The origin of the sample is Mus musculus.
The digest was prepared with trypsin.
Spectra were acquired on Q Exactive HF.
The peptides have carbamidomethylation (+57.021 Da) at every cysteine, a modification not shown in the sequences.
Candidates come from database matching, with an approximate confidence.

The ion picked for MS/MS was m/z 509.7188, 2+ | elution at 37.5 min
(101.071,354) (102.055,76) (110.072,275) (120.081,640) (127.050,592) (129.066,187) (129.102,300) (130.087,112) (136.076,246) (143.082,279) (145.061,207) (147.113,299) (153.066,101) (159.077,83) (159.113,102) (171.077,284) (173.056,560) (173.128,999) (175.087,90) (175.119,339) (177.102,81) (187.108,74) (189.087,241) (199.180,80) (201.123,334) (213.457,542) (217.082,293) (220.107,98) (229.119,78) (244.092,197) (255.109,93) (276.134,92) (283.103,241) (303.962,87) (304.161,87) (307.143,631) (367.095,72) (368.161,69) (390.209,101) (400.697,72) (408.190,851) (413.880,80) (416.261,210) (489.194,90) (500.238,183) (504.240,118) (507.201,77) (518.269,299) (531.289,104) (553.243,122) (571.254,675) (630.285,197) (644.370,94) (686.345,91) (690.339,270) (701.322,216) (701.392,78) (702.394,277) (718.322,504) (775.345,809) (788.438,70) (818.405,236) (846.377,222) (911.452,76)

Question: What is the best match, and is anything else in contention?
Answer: GDAGFYTCK 0.99

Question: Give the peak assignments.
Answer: y1 = 147.113 | y2 = 307.143 | y3 = 408.190 | y4 = 571.254 | y5 = 718.322 | y6 = 775.345 | y7 = 846.377 | b2 = 173.056 | b3 = 244.092 | y1-H2O = 129.102 | y1-NH3 = 130.087 | y4-H2O = 553.243 | b4-H2O = 283.103 | a2 = 145.061 | internal AG-CO = 101.071 | internal AG = 129.066 | internal AGF = 276.134 | internal GFY = 368.161 | Imm-F = 120.081 | Imm-Y = 136.076

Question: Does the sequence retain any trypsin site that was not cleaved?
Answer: None were missed.

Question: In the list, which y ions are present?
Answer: y1, y2, y3, y4, y5, y6 and y7.

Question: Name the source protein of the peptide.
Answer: Striated muscle-specific serine/threonine-protein kinase (Speg, Q62407), residues 940 to 948.

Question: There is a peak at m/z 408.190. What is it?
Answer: At m/z 408.190: y3, corresponding to the last 3 residues (TCK), charge 1+.